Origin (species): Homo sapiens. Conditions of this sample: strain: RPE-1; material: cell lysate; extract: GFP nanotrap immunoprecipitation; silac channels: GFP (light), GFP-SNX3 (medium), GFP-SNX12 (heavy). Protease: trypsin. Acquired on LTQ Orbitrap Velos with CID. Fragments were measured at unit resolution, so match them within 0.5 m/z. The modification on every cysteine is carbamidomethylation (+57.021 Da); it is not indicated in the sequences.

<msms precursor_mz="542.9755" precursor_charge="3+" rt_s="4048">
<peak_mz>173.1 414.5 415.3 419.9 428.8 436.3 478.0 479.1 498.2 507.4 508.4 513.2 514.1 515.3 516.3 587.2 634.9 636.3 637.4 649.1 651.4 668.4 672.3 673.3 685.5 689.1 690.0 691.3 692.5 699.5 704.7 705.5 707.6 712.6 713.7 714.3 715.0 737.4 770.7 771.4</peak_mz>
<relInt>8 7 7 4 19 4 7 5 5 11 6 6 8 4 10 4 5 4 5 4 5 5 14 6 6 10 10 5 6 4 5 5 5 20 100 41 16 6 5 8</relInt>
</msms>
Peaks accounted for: 713.7: y13^2 | 428.8: b8^2 | 672.3: y6 | 507.4: b5-18 or y5-18 | 771.4: y7 | 173.1: a2 | 685.5: y12^2 | 673.3: y6 13C | 436.3: y4-18
Best candidate: SLGTR[Label:13C(6)15N(4)]PPHVFAIADK[Label:13C(6)15N(2)]
Estimated probability: 0.99
PTMs: a heavy SILAC label on R5 and a heavy SILAC label on K15; Intensity explained: 42%; Backbone bonds with an ion: 4 of 14; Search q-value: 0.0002; Precursor neutral mass: 1625.905 Da; Residues whose order the peaks leave open: S1-L2, T4-H8, F10-K15